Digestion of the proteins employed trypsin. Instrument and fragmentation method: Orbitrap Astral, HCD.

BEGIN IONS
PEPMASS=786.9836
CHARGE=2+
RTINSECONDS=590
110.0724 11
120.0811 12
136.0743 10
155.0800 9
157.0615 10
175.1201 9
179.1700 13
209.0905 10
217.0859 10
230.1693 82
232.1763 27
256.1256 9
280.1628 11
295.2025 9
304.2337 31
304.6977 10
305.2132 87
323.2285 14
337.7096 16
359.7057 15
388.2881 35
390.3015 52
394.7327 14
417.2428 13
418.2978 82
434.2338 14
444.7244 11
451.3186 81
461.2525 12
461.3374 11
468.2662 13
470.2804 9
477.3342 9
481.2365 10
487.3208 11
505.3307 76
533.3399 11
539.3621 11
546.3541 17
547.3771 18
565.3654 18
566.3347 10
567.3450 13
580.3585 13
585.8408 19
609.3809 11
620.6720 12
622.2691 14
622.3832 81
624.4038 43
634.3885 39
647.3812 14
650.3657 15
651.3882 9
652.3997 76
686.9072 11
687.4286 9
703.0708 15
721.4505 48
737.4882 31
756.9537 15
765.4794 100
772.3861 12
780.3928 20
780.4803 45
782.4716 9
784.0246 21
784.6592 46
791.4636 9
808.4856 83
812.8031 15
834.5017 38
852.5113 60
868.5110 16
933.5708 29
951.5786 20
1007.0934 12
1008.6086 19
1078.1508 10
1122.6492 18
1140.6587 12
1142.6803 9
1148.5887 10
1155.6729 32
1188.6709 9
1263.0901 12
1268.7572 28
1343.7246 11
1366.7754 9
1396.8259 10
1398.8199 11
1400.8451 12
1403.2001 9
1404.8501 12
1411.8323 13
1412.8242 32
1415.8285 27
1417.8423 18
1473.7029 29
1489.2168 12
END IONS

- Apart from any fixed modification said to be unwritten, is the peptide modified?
  Yes. On the peptide: a TMTpro tag on the N-terminus and a TMTpro tag on K9.

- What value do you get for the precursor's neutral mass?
  1571.953 Da, found by subtracting 1.00728 from the m/z and multiplying the difference by 2.

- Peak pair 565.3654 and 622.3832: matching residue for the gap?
  For a gap of 57.0178, the match is glycine (G), with residue mass 57.0215.

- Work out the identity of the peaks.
  451.32,y1 +K[TMTpro]
565.37,y2 +N
622.38,y3 +G
721.45,y4 +V
808.49,y5 +S
1155.67,y8 +SFI
418.30,b1 +[TMTpro]-L
505.33,b2 +S
652.40,b3 +F
765.48,b4 +I
852.51,b5 +S
951.58,b6 +V
1008.61,b7 +G
1122.65,b8 +N
791.46,y5-NH3
487.32,b2-H2O
634.39,b3-H2O
834.50,b5-H2O
933.57,b6-H2O
390.30,a1
477.33,a2
624.40,a3
737.49,a4
120.08,F immonium
305.21,cleaved tag

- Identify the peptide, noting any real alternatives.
  [TMTpro]-LSFISVGNK[TMTpro], 99%

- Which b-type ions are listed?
  b1, b2, b3, b4, b5, b6, b7 and b8.

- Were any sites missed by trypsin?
  Zero missed sites.

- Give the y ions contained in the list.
  y1, y2, y3, y4, y5 and y8.

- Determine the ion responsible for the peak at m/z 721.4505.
  The annotation at m/z 721.4505 is y4, which stands for the last 4 residues (VGNK), charge 1+.